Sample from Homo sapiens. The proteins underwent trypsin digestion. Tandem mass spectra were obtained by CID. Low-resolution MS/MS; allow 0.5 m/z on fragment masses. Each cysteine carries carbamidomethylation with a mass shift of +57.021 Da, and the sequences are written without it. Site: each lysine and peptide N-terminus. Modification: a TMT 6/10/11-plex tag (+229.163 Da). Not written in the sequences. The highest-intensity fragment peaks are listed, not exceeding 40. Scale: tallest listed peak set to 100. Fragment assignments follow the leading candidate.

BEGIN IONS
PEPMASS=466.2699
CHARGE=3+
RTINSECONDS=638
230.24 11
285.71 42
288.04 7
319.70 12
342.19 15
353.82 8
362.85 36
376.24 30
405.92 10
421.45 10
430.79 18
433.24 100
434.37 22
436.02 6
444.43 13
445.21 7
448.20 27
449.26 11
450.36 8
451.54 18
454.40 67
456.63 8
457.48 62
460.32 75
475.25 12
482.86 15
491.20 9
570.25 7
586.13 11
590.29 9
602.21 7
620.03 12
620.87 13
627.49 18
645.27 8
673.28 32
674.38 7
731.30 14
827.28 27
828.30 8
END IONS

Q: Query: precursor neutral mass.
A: The calculation (m/z − 1.00728) × 3 returns 1395.788 Da.

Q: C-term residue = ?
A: Lysine (K)

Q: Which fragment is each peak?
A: 376.24: y1+ +K, 433.24: y2+ +G, 570.25: y3+ +H, 285.71: y3++, 627.49: y4+ +G, 362.85: y5++ +P, 586.13: b3+ +LEN, 673.28: b4+ +S, 827.28: b6+ +PG, 482.86: b7++ +H, 454.40: y7-H2O++ or b2-H2O+, 460.32: precursor-H2O+++, 434.37: y2+ isotope, 674.38: b4+ isotope, 828.30: b6+ isotope

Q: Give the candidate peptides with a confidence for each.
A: LENSPGHGK
Chance of being right: 0.99

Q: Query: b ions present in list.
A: b3, b4, b6 and b7.

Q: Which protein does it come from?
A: Angiomotin-like protein 1 (AMOTL1, Q8IY63), residues 921 to 929.

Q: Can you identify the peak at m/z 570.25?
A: At m/z 570.25 the ion is y3+, which denotes the last 3 residues (HGK), charge 1+.